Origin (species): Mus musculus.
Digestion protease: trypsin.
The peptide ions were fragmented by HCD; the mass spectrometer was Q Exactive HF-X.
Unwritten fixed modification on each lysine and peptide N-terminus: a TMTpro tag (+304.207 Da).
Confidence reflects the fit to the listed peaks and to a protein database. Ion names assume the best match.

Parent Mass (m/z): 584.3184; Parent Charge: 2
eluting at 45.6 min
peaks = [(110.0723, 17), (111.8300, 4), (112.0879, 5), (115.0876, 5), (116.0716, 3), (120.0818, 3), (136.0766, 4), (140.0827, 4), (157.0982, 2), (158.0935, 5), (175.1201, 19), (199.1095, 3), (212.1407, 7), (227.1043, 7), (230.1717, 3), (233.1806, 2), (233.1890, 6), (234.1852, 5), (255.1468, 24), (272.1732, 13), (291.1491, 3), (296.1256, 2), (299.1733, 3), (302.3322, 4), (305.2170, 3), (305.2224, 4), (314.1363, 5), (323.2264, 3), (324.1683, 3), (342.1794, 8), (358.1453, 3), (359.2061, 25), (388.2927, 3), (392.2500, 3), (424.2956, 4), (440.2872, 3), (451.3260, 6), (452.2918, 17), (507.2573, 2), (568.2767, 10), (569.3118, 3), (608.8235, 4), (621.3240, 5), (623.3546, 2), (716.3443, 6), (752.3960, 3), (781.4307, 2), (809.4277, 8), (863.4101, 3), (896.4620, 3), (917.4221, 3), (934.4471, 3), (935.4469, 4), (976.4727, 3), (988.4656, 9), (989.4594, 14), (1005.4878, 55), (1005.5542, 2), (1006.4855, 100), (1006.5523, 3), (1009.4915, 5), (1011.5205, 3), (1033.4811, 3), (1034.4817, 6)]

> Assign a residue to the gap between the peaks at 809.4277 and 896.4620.
The two peaks differ by 87.0343; this matches serine (S), residue mass 87.0320.

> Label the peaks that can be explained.
R-NH3 immonium at 112.09, F immonium at 120.08, y1-NH3 at 158.09, y1 at 175.12, y2-NH3 at 255.15, y2 at 272.17, internal-PES-H2O at 296.13, intact tag at 305.22, internal-PES at 314.14, y3-NH3 at 342.18, internal-MPE at 358.15, y3 at 359.21, a1 at 424.30, y5-NH3 at 568.28, y6 at 716.34, a4 at 781.43, b4 at 809.43, b5 at 896.46

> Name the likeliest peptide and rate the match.
1) FMPESPR, high

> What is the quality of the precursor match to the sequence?
Computed m/z 584.3112, giving +12.3 ppm error.

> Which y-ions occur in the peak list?
y1, y2, y3 and y6.

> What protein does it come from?
Synaptic vesicle glycoprotein 2B (Sv2b, Q8BG39), residues 296 to 302 (other genes whose proteins hold it: 1).